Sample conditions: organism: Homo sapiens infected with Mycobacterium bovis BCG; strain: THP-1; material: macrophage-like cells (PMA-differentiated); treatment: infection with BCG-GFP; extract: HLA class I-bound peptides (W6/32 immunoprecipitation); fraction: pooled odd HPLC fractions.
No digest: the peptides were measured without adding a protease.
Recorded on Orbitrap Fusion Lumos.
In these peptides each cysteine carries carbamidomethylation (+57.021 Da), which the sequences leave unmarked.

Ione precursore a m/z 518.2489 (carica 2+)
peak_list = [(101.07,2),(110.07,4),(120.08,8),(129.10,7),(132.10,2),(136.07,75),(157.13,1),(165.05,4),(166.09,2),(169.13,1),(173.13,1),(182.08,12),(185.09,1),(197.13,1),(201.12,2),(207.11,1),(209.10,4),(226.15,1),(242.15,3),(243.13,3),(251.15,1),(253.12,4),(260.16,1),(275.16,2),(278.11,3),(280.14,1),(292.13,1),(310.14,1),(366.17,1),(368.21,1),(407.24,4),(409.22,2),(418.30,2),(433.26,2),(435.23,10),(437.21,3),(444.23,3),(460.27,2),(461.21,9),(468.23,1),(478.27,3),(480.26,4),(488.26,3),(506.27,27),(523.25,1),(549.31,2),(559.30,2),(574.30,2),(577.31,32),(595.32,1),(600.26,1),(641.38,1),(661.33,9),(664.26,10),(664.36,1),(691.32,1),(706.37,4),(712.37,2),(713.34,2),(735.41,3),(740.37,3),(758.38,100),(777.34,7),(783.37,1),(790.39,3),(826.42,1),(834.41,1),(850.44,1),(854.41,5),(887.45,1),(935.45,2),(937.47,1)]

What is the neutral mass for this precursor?
Evaluating 2 × (m/z − 1.00728) gives 1034.483 Da.

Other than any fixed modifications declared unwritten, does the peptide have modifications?
None.

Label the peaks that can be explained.
182.08,y1
253.12,y2
461.21,y4
574.30,y5
661.33,y6
758.38,y7
278.11,b3
783.37,b8
854.41,b9
740.37,y7-H2O
826.42,a9
173.13,internal-SI-CO
185.09,internal-PS
201.12,internal-SI
209.10,internal-HA
251.15,internal-IH
280.14,internal-HAA
409.22,internal-SIHA
435.23,internal-PSIH
506.27,internal-PSIHA
577.31,internal-PSIHAA
110.07,Imm-H
136.07,Imm-Y

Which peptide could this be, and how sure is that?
{"GGYPSIHAAY": "very strong"}